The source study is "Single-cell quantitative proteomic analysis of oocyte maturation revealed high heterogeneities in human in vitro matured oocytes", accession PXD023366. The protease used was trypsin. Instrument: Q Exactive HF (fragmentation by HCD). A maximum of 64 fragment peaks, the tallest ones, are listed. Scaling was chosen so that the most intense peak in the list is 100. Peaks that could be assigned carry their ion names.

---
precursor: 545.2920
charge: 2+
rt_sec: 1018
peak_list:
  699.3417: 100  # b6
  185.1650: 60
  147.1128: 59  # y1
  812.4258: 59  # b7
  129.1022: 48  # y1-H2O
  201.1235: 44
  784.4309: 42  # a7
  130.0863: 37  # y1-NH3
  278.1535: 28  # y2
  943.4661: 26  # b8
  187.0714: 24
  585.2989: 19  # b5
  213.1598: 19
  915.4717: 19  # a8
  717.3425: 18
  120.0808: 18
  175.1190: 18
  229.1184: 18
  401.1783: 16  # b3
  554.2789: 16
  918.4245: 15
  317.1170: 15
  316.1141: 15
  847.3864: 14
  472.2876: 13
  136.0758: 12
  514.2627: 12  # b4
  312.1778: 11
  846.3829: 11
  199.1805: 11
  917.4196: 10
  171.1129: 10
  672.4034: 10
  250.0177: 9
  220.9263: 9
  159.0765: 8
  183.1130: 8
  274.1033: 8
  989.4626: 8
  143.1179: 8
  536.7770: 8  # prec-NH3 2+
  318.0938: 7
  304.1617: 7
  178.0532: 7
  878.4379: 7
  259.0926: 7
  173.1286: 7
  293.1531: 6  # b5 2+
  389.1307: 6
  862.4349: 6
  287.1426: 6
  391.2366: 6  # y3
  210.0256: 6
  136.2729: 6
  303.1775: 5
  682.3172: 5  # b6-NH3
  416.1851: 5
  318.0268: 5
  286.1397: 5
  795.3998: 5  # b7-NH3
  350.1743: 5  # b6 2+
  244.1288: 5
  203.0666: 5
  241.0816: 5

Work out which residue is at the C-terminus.
Lysine, K.

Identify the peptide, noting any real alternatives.
REDLANLMK
Confidence: high, 99%
Could also be: none in contention
Likely interfering peptide: IVLDSDAAEYGGHQR (3+), giving y1 175.1190, b2 213.1598, y2 303.1775, y5 554.2789, y6 717.3425, y7 846.3829, y8 917.4196